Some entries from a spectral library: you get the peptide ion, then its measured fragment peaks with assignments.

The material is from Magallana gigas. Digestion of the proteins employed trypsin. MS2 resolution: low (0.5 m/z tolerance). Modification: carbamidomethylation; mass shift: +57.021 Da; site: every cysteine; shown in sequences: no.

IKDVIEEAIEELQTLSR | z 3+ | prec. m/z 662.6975
262.2; 44 y(2)
375.3; 38 y(3)
405.9; 12
456.3; 10 b(4)
470.3; 14
476.3; 83 y(4)
477.2; 15 y(4) isotope
492.6; 11
506.4; 12 b(9) 2+
535.9; 11
569.4; 25 b(5)
570.7; 31 b(10) 2+
571.4; 14
585.3; 11
586.3; 30 y(5)-H2O
587.3; 15
604.3; 94 y(5)
605.3; 22 y(5) isotope
621.3; 16
627.5; 11
635.5; 63 b(11) 2+
636.4; 16
645.0; 27 y(11) 2+
651.0; 94
678.2; 13
691.9; 47 b(12) 2+
698.4; 12 b(6)
699.5; 26
700.5; 22
709.5; 10 y(12) 2+
717.4; 40 y(6)
718.4; 15 y(6) isotope
720.6; 14
733.1; 10
742.0; 11
750.2; 14
756.1; 72 b(13) 2+
757.1; 26
758.7; 11
768.1; 15
797.5; 33 b(14)-H2O 2+
798.5; 13
803.7; 11
806.6; 49 b(14) 2+
807.4; 10
827.3; 10
838.9; 10
839.7; 12
846.4; 33 y(7)
847.5; 10 y(7) isotope
854.2; 49 b(15)-H2O 2+
863.1; 100 b(15) 2+
864.1; 30
898.2; 36
899.5; 12
906.7; 23 b(16) 2+
907.5; 12
975.4; 34 y(8)
976.4; 12 y(8) isotope
1011.6; 24 b(9)
1140.6; 11 b(10)
1141.5; 12
1269.6; 10 b(11)
1270.7; 10 y(11)-H2O
Match probability: 99%

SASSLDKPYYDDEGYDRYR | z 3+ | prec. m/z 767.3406
247.7; 12 y(3) 2+
410.3; 6
415.4; 22 y(6) 2+
471.0; 11
479.9; 43 y(7) 2+
494.4; 8 y(3)
537.4; 41 y(8) 2+
561.3; 9 b(6)
581.1; 6
595.2; 6
654.3; 5
656.7; 8 y(15) 3+
664.4; 5
680.7; 5
686.0; 26 y(16) 3+
689.9; 6
702.6; 16
703.6; 8
708.7; 13
714.8; 85 y(17) 3+
715.5; 19
718.5; 9
721.5; 6
722.7; 6
731.2; 5
732.3; 6
735.8; 5
738.7; 18 y(18) 3+
745.0; 7
745.8; 8
749.6; 23
750.6; 14
754.8; 9
755.5; 18
756.6; 18
758.1; 47 y(11) 2+
759.1; 6
782.5; 5
806.6; 100 y(12) 2+
807.4; 26
812.5; 5 y(6)-NH3
861.7; 14
870.6; 81 y(13) 2+
871.5; 22
876.6; 5
920.1; 5
928.2; 61 y(14) 2+
929.0; 17
958.6; 6 y(7)
964.0; 6
984.6; 23 y(15) 2+
985.4; 8
1010.7; 6
1027.9; 12 y(16) 2+
1028.6; 20
1053.8; 6
1054.6; 7 b(18)-H2O 2+
1063.6; 10 b(18) 2+
1071.7; 33 y(17) 2+
1072.6; 18
1073.5; 5
1227.6; 9 b(11)
1342.6; 16 b(12)
1343.6; 7 b(12) isotope
Match probability: 99%

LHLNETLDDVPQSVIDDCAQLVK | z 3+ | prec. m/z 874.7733
663.4; 8
691.3; 7 b(6)-NH3
722.8; 6 b(13)-H2O 2+
723.5; 11
728.1; 20
732.1; 14 b(13) 2+
737.1; 100 y(13) 2+
738.0; 19
763.6; 12
767.7; 7
772.6; 36 b(14)-H2O 2+
773.5; 9
781.5; 32 b(14) 2+
782.4; 9
800.7; 6
810.5; 9
811.5; 7
820.5; 7
821.6; 10 b(7)
822.6; 6 b(7) isotope
829.2; 23
830.2; 6
833.4; 11 y(7)
838.2; 13 b(15) 2+
839.6; 12
843.4; 9
844.6; 11
847.4; 6
849.2; 12
850.5; 9
851.5; 6
856.5; 14
857.5; 21
862.6; 17
863.5; 14
865.6; 25
866.4; 11
895.6; 10 b(16) 2+
936.6; 9 b(8)
948.4; 26 y(8)
949.4; 14 y(8) isotope
974.7; 6
1033.7; 7
1040.8; 7
1051.5; 10 b(9)
1059.7; 7 b(19)-H2O 2+
1061.5; 56 y(9)
1062.5; 25 y(9) isotope
1063.5; 9
1068.5; 11 b(19) 2+
1085.5; 9
1090.1; 9
1095.1; 8
1132.8; 22 b(20) 2+
1133.5; 13 b(10)-NH3
1150.5; 53 b(10)
1151.5; 27 b(10) isotope
1180.6; 6
1189.3; 20 b(21) 2+
1230.2; 18
1238.8; 58 b(22) 2+
1239.6; 31
1247.6; 7
1472.7; 7 y(13)
Match probability: 99%

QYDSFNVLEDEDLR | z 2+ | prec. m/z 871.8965
288.3; 5 y(2)
390.2; 2
403.3; 2 y(3)
459.3; 3
477.3; 2 b(4)-NH3
532.3; 4 y(4)
578.3; 2
606.2; 5
624.3; 2 b(5)-NH3
641.3; 2 b(5)
647.3; 13 y(5)
648.3; 4 y(5) isotope
721.4; 2
738.4; 5 b(6)-NH3
739.3; 2 b(6)-NH3 isotope
756.5; 2
758.5; 3 y(6)-H2O
776.4; 21 y(6)
777.4; 8 y(6) isotope
819.5; 2
820.5; 2
836.4; 3 b(7)-H2O
837.4; 32 b(7)-NH3
838.4; 14 b(7)-NH3 isotope
839.4; 4
844.5; 2
851.3; 2
853.2; 2
854.5; 15 b(7)
855.5; 8 b(7) isotope
856.5; 2
860.4; 4
863.2; 100 parent-H2O 2+
863.9; 18
864.5; 2
889.5; 44 y(7)
890.5; 19 y(7) isotope
891.4; 4
933.5; 2
950.5; 6 b(8)-NH3
951.4; 4 b(8)-NH3 isotope
967.5; 3 b(8)
968.5; 2 b(8) isotope
988.4; 9 y(8)
989.6; 5 y(8) isotope
994.8; 2
1079.4; 2 b(9)-NH3
1096.4; 3 b(9)
1102.5; 15 y(9)
1103.5; 8 y(9) isotope
1104.6; 2
1194.7; 2
1249.6; 3 y(10)
1250.6; 2 y(10) isotope
1336.6; 3 y(11)
1337.6; 3
1338.7; 2
1437.6; 3 b(12)-H2O
1438.5; 4 b(12)-NH3
1451.7; 4 y(12)
1452.7; 5
1453.8; 2
1455.6; 2 b(12)
1456.7; 2 b(12) isotope
Match probability: 99%